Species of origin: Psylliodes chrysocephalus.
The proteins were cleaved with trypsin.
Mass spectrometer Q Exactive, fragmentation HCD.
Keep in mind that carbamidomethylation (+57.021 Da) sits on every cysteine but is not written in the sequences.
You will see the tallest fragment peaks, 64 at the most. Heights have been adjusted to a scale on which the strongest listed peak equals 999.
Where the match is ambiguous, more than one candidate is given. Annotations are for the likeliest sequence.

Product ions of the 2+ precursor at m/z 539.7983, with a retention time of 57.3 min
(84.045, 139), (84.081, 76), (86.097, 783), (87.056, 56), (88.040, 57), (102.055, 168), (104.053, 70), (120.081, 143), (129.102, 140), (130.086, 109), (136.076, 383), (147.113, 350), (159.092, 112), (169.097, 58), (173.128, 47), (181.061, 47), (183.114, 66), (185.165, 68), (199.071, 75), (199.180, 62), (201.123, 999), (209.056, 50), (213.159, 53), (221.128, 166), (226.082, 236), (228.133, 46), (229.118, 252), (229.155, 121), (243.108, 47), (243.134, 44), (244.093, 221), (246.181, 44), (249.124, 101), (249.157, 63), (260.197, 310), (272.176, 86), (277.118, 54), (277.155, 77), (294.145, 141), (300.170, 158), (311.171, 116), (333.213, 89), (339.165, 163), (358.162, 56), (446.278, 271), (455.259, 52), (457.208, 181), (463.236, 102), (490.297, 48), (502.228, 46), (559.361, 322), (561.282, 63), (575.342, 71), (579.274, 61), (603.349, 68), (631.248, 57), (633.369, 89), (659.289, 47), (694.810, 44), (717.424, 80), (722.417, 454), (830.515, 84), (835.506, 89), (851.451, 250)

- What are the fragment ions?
  86.097 Imm-L/I, 722.417 y5, 136.076 Imm-Y, 147.113 y1, 559.361 y4, 260.197 y2, 446.278 y3, 226.082 b2-H2O, 244.093 b2, 102.055 a1, 339.165 b3-H2O, 300.170 LW internal, 129.102 y1-H2O, 84.045 Imm-E-H2O, 159.092 Imm-W, 130.086 y1-NH3, 463.236 YLW internal, 835.506 y6, 272.176 LW-CO internal, 277.155 LY internal, 84.081 Imm-K-NH3, 87.056 Imm-N, 502.228 b4-H2O, 228.133 NL internal

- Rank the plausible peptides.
  ENLYLWLK (confidence 99%)

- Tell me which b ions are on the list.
  b2.

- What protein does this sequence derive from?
  Torsin (PSYICH_LOCUS9608, A0A9P0D169), residues 135 to 142.